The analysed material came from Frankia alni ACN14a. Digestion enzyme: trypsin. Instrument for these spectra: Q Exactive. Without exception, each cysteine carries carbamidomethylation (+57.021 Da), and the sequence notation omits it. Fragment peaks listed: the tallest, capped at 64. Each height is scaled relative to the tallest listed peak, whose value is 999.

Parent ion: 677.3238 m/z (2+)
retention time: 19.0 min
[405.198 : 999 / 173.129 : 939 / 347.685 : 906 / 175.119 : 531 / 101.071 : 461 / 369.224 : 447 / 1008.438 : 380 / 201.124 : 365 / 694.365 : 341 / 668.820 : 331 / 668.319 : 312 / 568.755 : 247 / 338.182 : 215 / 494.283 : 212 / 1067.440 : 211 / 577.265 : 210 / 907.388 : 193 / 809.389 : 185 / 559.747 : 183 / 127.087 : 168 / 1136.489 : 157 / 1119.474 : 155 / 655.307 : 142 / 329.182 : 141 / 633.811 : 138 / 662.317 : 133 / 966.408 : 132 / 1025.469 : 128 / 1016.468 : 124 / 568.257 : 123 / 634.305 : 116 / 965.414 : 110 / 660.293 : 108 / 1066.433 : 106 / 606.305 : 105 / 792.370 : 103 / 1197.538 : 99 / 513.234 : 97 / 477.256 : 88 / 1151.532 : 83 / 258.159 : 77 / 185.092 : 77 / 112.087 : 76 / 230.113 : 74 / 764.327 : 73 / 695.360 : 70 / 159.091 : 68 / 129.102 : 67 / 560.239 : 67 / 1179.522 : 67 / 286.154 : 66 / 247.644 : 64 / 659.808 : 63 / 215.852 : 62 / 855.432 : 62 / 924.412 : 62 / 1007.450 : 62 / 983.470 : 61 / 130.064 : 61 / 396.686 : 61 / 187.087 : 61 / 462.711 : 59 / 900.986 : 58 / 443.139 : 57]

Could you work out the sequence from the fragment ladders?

Precursor m/z = 677.3238, charge = 2+, neutral mass = 1352.633 Da.

y ions read from the C-terminal end; the starting point is water plus a proton (19.018):
y1 175.119: +156.101 = R
y2 338.182: +163.063 = Y
y3 494.283: +156.101 = R
y5 694.365: +200.082 = a gap (could be A + E, in either order)
y6 809.389: +115.024 = D
y7 924.412: +115.023 = D
y8 1025.469: +101.057 = T
From the final y ion to the full peptide (MH+): 328.17 = a gap (residues unknown)

For the b series, read from the N-terminus and start from a proton (1.007):
b2 201.124: +200.117 = a gap (could be L/I + S, or T + V, in either order)
b3 329.182: +128.058 = Q
b 1016.468: +687.286 = a gap (residues unknown)
b 1179.522: +163.054 = Y
How far from the last b ion to MH+ minus water? 156.11 = R

What the steps support is [200.117 Da]QTDD[200.082 Da]RYR; they leave the rest open.

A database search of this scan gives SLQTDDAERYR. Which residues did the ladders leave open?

Gap 200.117 -> SL (200.116)
Gap 200.082 -> AE (200.080)
Its calculated mass is 1352.632 Da, and the precursor gives 1352.633.

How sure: near certain, 99%
Matched peaks:
| m/z | ion |
|---|---|
| 175.119 | y1 |
| 338.182 | y2 |
| 494.283 | y3 |
| 694.365 | y5 |
| 347.685 | y5²⁺ |
| 809.389 | y6 |
| 405.198 | y6²⁺ |
| 924.412 | y7 |
| 462.711 | y7²⁺ |
| 1025.469 | y8 |
| 513.234 | y8²⁺ |
| 577.265 | y9²⁺ |
| 633.811 | y10²⁺ |
| 201.124 | b2 |
| 329.182 | b3 |
| 1016.468 | b9 |
| 1179.522 | b10 |
| 477.256 | y3-NH3 |
| 606.305 | y4-NH3 |
| 792.370 | y6-NH3 |
| 396.686 | y6-NH3²⁺ |
| 907.388 | y7-NH3 |
| 1007.450 | y8-H2O |
| 1008.438 | y8-NH3 |
| 1136.489 | y9-NH3 |
| 568.257 | y9-H2O²⁺ |
| 568.755 | y9-NH3²⁺ |
| 173.129 | a2 |
| 1151.532 | a10 |
| 668.319 | precursor-H2O²⁺ |
| 230.113 | int(QT) |
| 101.071 | immonium Q |
| 112.087 | immonium R-NH3 |
| 668.820 | precursor-H2O²⁺ 13C |